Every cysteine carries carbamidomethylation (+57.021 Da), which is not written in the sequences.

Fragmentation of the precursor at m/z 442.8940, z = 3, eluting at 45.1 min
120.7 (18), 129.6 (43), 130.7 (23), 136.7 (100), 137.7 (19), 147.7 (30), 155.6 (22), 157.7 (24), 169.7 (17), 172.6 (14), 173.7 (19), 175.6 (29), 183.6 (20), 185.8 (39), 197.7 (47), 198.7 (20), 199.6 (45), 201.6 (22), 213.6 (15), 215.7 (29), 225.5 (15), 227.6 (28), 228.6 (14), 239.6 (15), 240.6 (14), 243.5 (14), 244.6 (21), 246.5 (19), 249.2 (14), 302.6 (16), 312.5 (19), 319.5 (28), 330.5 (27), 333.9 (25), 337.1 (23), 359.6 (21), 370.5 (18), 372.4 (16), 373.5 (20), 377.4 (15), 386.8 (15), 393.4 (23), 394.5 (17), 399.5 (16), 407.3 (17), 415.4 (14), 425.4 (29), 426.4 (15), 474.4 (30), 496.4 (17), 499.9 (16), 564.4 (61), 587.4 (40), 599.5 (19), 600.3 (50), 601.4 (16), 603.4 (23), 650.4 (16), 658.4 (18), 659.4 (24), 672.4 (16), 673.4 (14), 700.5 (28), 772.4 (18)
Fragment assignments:
* 393.4 = y3
* 564.4 = y5
* 185.8 = b3^2
Best candidate: KQIDDYGNFVK (strong)
PTMs: none
Chemical formula: C60H91N15O19
Calculated monoisotopic mass: 1325.6616 Da
Mass error: -1.1 ppm
Intensity explained: 8%
Observed mass: 1325.660 Da
Stretches of unproven order: K1-I3, D4-Y6, G7-N8, F9-K11

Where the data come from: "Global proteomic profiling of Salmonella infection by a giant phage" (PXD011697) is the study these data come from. Sampled organism(s): Salmonella phage SPN3US. Recorded for this sample: material: cells; medium: M9CA medium with glucose. Protein cleavage by trypsin. What were the spectra measured on? Orbitrap Fusion Lumos. Fragments were measured at unit resolution, so match them within 0.5 m/z.